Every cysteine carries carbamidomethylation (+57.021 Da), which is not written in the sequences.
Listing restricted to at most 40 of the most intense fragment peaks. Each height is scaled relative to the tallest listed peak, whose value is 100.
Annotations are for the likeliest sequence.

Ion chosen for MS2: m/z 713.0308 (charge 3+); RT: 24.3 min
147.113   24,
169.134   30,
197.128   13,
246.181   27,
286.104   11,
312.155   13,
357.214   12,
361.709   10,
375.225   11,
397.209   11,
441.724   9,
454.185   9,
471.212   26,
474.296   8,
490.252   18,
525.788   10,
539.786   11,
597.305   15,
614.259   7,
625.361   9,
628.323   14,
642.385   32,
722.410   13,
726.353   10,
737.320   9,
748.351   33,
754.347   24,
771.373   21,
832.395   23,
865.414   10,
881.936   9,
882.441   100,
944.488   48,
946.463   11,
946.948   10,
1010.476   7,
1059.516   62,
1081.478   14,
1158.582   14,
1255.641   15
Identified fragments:
| m/z | ion |
|---|---|
| 147.113 | y1 +K |
| 246.181 | y2 +V |
| 375.225 | y3 +E |
| 474.296 | y4 +V |
| 642.385 | y6 +PA |
| 944.488 | y9 +GMN |
| 1059.516 | y10 +N(deam) |
| 1158.582 | y11 +V |
| 1255.641 | y12 +P |
| 628.323 | y12²⁺ |
| 471.212 | b4 |
| 754.347 | b6 +PW |
| 882.441 | b7 +K |
| 441.724 | b7²⁺ |
| 490.252 | b8²⁺ +P |
| 539.786 | b9²⁺ +V |
| 597.305 | b10²⁺ +N(deam) |
| 748.351 | b13²⁺ +GMN |
| 832.395 | b15²⁺ +PA |
| 881.936 | b16²⁺ +V |
| 946.463 | b17²⁺ +E |
| 357.214 | y3-H2O |
| 625.361 | y6-NH3 |
| 454.185 | b4-NH3 |
| 737.320 | b6-NH3 |
| 865.414 | b7-NH3 |
| 726.353 | a6 |
| 169.134 | internal-PV-CO |
| 197.128 | internal-PV |
| 312.155 | internal-PVN(deam) |
| 397.209 | internal-PAVE |
| 614.259 | internal-PVN(deam)GMN |
| 722.410 | internal-PGRPWK |
Sequences that fit:
#1 CPGRPWKPVN(deam)GMNPAVEVK [firm]
Molecular formula: C94H149N27O26S2
Calculated monoisotopic mass: 2136.0609 Da
Bond coverage: 11 of 18
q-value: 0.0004
Protein match: Thiol proteinase inhibitor (KNG1, A0A384D9F9)
Neutral mass: 2136.071 Da
Order not fixed by the main ion series: C1-R4, P5-W6, G11-N13, P14-A15

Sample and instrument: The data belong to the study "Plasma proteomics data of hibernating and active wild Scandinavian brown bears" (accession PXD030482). Sample organism: Ursus arctos arctos. Sample conditions: material: blood plasma (EDTA); extract: 50K MWCO filter permeate. Peptides were generated by digestion with trypsin. Instrument: Q Exactive HF, HCD.